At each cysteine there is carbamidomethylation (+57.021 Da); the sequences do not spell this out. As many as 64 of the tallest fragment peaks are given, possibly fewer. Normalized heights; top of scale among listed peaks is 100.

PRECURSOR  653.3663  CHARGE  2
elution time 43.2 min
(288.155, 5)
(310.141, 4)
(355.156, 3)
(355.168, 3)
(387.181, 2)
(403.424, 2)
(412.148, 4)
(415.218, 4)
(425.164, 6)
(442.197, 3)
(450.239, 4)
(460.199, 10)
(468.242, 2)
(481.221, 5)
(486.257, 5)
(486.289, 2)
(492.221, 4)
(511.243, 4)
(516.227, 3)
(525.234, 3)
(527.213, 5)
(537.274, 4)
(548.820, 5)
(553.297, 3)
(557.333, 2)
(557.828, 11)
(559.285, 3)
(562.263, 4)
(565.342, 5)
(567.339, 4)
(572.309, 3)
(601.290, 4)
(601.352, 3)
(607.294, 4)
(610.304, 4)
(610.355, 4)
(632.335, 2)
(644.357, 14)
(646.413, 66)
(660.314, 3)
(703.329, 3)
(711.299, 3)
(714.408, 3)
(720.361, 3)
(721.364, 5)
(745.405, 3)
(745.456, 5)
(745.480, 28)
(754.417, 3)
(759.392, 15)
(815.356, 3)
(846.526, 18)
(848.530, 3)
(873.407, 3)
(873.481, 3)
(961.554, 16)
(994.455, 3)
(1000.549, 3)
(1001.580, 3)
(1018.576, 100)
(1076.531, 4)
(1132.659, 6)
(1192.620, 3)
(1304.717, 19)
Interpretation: SSIGDTVVISVTK [99%]
Modified residues: none; Molecular formula: C56H100N14O21; Precursor mass error: -0.5 ppm; Share of listed intensity explained: 58%; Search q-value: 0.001; Measured neutral mass: 1304.718 Da; Termini: one end was not made by the enzyme
Labelled peaks: 288.155 = b3; 415.218 = int. DTVV; 442.197 = b5-H2O; 460.199 = b5; 557.333 = y11-H2O++; 644.357 = prec-H2O++; 646.413 = y6; 660.314 = b7; 745.480 = y7; 759.392 = b8; 846.526 = y8; 961.554 = y9; 1018.576 = y10

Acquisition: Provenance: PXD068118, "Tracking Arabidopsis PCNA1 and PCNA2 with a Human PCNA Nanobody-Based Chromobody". Species of origin: Arabidopsis thaliana. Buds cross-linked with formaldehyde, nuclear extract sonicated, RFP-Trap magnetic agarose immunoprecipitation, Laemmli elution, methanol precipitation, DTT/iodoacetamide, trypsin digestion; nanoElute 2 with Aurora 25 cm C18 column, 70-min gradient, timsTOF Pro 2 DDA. The sample was digested using trypsin. The instrument in this experiment was timsTOF Pro 2.